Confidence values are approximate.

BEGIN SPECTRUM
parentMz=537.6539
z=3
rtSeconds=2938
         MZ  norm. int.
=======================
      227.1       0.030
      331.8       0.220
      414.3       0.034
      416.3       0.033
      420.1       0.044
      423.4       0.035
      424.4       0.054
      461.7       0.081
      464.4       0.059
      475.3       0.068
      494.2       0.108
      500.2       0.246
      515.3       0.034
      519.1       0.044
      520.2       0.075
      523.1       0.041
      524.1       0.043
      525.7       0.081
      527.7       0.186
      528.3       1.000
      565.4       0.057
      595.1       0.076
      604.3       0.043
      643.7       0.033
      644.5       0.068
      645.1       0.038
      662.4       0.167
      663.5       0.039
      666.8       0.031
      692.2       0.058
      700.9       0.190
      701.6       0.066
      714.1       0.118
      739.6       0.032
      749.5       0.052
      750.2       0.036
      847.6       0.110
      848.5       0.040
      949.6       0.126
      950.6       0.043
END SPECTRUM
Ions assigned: y6++ at 331.8; b4 at 423.4; y4 at 464.4; b9++ at 475.3; y14-H2O+++ at 494.2; y14+++ at 500.2; b10++ at 524.1; y11++ at 595.1; y6 at 662.4; y6 iso1 at 663.5; y13++ at 700.9; y14++ at 749.5; b9 at 949.6; b9 iso1 at 950.6
Proposed sequence: LPLVLKGEVPTTTSR - 0.99
PTMs: none; Monoisotopic mass: 1609.9403 Da; Mass error: -0.3 ppm; Share of listed intensity explained: 37%; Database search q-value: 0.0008; Precursor neutral mass: 1609.940 Da

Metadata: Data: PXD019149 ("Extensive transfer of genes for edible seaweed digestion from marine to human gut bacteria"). The sample was taken from Bacteroides thetaiotaomicron. Conditions of this sample: strain: 3731. Peptides were generated by digestion with trypsin. Peptides were fragmented with CID and the spectra were recorded on LTQ Orbitrap Classic. Fragment m/z values are accurate only to about 0.5.